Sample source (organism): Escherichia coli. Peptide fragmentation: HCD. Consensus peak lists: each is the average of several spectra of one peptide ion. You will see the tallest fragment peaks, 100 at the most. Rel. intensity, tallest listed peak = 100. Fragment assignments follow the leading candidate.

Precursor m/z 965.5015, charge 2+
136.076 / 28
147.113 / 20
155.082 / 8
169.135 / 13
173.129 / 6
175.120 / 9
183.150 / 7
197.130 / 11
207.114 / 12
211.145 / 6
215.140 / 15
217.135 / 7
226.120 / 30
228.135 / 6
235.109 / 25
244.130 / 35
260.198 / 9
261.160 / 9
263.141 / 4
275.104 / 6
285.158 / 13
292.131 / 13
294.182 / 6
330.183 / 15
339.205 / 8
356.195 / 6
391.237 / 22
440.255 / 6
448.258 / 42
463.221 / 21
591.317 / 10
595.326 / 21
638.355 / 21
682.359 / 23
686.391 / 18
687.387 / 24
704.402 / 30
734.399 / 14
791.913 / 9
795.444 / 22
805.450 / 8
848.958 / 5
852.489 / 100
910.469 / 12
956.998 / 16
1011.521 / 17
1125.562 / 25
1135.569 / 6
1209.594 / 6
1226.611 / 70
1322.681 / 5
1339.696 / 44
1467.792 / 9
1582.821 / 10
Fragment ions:
147.113,y1 +K
294.182,y2 +F
391.237,y3 +P
448.258,y4 +G
595.326,y5 +F
682.359,y6 +S
795.444,y7 +L
910.469,y8 +D
1011.521,y9 +T
1125.562,y10 +N
1226.611,y11 +T
1339.696,y12 +L
1467.792,y13 +K
734.399,y13^2
1582.821,y14 +D
791.913,y14^2
235.109,b2 +FS
463.221,b4 +ID
591.317,b5 +K
704.402,b6 +L
805.450,b7 +T
1135.569,b10 +NTD
1209.594,y11-NH3
1322.681,y12-NH3
330.183,b3-H2O
686.391,b6-H2O
207.114,a2
956.998,precursor-NH3^2
155.082,int GP
197.130,int LT-H2O
215.140,int LT
244.130,int DK
292.131,int SFG
Rank 1: FSIDKLTNTDLSFGPFK
Reliability: confident, 99%
Alternative assignments: none found
Elemental formula: C90H136N20O27
Share of listed intensity explained: 66%
Protein match: Nucleoside-specific channel-forming protein Tsx (tsx, P0A927)
Protein positions: 106-122
Taxon: Escherichia coli
Order not fixed by the main ion series: F1-S2